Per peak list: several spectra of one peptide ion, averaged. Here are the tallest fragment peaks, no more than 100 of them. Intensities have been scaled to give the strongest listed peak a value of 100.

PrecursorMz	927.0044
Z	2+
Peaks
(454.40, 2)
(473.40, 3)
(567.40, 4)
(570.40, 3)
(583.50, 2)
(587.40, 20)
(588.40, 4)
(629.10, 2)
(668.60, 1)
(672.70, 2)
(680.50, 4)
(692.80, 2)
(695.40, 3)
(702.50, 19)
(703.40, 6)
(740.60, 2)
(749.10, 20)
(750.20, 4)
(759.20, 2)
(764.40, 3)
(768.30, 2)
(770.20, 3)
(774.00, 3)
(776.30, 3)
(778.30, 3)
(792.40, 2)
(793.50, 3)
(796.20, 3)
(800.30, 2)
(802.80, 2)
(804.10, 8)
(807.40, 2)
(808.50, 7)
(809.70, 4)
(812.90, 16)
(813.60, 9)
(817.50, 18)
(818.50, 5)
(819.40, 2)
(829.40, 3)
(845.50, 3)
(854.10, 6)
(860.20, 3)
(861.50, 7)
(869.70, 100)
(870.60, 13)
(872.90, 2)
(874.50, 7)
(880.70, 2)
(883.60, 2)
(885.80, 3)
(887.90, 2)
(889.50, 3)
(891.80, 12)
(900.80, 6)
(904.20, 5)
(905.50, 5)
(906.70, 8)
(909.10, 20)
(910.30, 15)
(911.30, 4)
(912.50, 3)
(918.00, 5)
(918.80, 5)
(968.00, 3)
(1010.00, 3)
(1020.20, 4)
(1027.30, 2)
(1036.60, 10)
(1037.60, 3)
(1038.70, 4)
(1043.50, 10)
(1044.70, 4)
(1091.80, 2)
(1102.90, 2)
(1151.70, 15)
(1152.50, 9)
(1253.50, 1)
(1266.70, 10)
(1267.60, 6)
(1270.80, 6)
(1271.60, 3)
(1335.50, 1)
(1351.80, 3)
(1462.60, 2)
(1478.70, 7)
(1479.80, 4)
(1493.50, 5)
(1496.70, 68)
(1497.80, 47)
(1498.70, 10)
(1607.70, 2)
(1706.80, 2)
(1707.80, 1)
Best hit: DLKPENLLLDDNLNVK
Confidence: confident
Calculated mass: 1851.9942 Da
From protein: SNF1-like protein kinase ssp2 (ssp2, O74536)
Order not fixed by the main ion series: N6-L7, L13-V15
Annotation:
869.70,y15(2+)
1496.70,y13
1497.80,y13 13C
587.40,y5
749.10,y13(2+)
702.50,y6
817.50,y7
812.90,y14(2+)
1151.70,b10
1036.60,b9
1266.70,b11
1043.50,y9
1152.50,b10 13C
804.10,y14-H2O(2+)
1270.80,y11
703.40,y6 13C
1267.60,b11 13C
818.50,y7 13C
918.00,precursor-H2O(2+)
905.50,b8-H2O
1044.70,y9 13C
588.40,y5 13C
680.50,b6-NH3
793.50,b7-NH3
1037.60,b9 13C
473.40,y4
792.40,b7-H2O
1706.80,b15
454.40,b4
1707.80,b15 13C

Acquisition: The analysed material came from Schizosaccharomyces pombe. Precursor fragmentation: CID. Fragment m/z values are accurate only to about 0.5.